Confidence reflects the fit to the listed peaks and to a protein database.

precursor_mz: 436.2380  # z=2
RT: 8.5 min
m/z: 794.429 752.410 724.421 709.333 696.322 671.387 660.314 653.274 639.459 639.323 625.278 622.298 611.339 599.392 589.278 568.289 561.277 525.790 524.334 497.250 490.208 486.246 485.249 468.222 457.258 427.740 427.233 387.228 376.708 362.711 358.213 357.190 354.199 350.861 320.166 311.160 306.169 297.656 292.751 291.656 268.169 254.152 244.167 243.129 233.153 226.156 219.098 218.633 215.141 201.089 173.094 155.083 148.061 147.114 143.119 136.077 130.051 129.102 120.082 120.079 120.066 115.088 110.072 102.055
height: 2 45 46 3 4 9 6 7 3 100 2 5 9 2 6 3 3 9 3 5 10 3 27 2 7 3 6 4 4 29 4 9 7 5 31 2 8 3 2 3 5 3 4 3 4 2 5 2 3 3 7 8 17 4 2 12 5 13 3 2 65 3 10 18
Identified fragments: 102.055 = y1-H2O; 120.066 = y1; 155.083 = internal PG; 173.094 = a2; 201.089 = b2; 215.141 = y2-H2O; 233.153 = y2; 243.129 = b4 2+; 268.169 = internal PGI; 291.656 = b5 2+; 311.160 = b6-H2O 2+; 320.166 = b6 2+; 357.190 = b3; 376.708 = b7 2+; 387.228 = y4; 427.233 = prec-H2O 2+; 457.258 = a4; 468.222 = b4-NH3; 485.249 = b4; 622.298 = b6-NH3; 639.323 = b6; 671.387 = y6; 752.410 = b7
Best hit: AERQPGIT (confident)
Elemental formula: C36H62N12O13; Theoretical neutral mass: 870.4559 Da; Backbone bonds with an ion: 6 of 7; Source protein: Small ribosomal subunit protein uS4 (rpsD, A0A1M6GAD1); Position in protein: 81-88; Observed mass: 870.461 Da; Order not shown by the fragments: A1-E2

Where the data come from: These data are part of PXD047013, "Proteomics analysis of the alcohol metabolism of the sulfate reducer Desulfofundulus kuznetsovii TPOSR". Organism of origin: Desulfofundulus sp. TPOSR. Recorded for this sample: strain: TPOSR (DSM 110707); genome: GCF_011393055.1; material: cells; time: mid-exponential phase. The sample was digested using trypsin. Recorded with HCD fragmentation (instrument: Orbitrap Exploris 480).